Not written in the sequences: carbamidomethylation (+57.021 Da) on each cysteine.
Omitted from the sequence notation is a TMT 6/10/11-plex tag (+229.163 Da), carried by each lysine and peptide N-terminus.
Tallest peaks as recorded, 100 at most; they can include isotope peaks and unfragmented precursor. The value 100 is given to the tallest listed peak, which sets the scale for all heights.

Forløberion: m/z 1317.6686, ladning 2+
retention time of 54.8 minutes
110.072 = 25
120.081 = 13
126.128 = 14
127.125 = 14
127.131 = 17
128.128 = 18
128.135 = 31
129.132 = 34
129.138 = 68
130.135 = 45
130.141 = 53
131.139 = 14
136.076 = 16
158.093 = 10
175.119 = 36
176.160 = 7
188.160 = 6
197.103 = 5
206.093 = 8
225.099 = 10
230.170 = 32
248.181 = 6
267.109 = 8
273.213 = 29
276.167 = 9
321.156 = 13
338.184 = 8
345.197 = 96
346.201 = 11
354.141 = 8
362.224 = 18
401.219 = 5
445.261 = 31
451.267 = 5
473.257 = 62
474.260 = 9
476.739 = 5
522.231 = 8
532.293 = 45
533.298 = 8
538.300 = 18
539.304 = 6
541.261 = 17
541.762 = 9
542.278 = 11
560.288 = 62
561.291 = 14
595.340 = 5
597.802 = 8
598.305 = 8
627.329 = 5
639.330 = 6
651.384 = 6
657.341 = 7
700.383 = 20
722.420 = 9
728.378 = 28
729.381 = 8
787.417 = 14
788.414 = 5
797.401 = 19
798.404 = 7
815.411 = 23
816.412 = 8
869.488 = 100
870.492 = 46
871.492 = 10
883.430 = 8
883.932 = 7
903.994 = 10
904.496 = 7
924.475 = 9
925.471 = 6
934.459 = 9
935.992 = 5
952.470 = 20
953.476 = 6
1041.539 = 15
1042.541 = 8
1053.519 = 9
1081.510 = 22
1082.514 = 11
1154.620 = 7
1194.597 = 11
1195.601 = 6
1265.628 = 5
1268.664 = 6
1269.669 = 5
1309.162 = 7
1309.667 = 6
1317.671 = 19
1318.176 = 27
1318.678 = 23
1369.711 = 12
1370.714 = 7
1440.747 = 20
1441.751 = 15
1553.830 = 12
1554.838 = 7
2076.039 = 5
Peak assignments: 869.488 -> y7; 345.197 -> b1; 129.138 -> tag reporter; 560.288 -> b3; 473.257 -> b2; 130.141 -> tag reporter; 870.492 -> y7 M+1; 532.293 -> a3; 130.135 -> tag reporter; 175.119 -> y1; 129.132 -> tag reporter; 230.170 -> cleaved tag; 128.135 -> tag reporter; 445.261 -> a2; 728.378 -> b5; 1318.176 -> parent++ M+1; 110.072 -> imm H; 815.411 -> b6; 1318.678 -> parent++ M+2; 1081.510 -> b8; 1440.747 -> y13; 952.470 -> b7; 700.383 -> a5; 797.401 -> b13++; 1317.671 -> parent++; 538.300 -> y4; 128.128 -> tag reporter; 127.131 -> tag reporter; 136.076 -> imm Y; 1041.539 -> y9; 1441.751 -> y13 M+1; 131.139 -> tag reporter; 126.128 -> tag reporter; 561.291 -> b3 M+1; 127.125 -> tag reporter; 787.417 -> a6; 120.081 -> imm F; 321.156 -> y2-NH3; 1369.711 -> y12; 1553.830 -> y14; 1194.597 -> b9; 542.278 -> b3-H2O; 346.201 -> b1 M+1; 1082.514 -> b8 M+1; 158.093 -> y1-NH3; 225.099 -> SH internal; 871.492 -> y7 M+2; 474.260 -> b2 M+1; 722.420 -> y6; 924.475 -> a7; 1053.519 -> a8; 934.459 -> b7-H2O; 533.298 -> a3 M+1; 1042.541 -> y9 M+1; 729.381 -> b5 M+1; 522.231 -> PASHE internal; 883.430 -> b15++; 816.412 -> b6 M+1; 354.141 -> SHE internal; 267.109 -> HE internal; 338.184 -> y2; 657.341 -> b4; 883.932 -> b15++ M+1; 1370.714 -> y12 M+1; 1309.162 -> parent-NH3++; 1554.838 -> y14 M+1; 1154.620 -> y10; 651.384 -> y5; 1268.664 -> y11; 953.476 -> b7 M+1; 1195.601 -> b9 M+1; 639.330 -> b4-H2O; 1309.667 -> parent-NH3++ M+1; 925.471 -> a7 M+1; 539.304 -> y4 M+1; 1265.628 -> b10; 788.414 -> a6 M+1; 1269.669 -> y11 M+1; 197.103 -> SH-CO internal; 451.267 -> y3
Putative IDs: {"DQSPASHEIATNLGDFAISLYR": "secure, 99%"}
Modifications: only the fixed ones
Molecular formula: C113[13C]4H181N30[15N]O38
Explained intensity: 89%
Backbone bonds with an ion: 20 of 21
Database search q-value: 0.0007
Neutral mass: 2633.323 Da

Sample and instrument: Species: Mus musculus. The sample: strain: C57BL/6 background; material: tibialis anterior muscle; health: mixed: healthy and Duchenne muscular dystrophy models; multiplexed genotypes: wild type, mdx, mdx52 (3 mice each); fraction: IEF fraction 40. Peptides were produced with trypsin as the protease. Spectra from Q Exactive, fragmentation method HCD.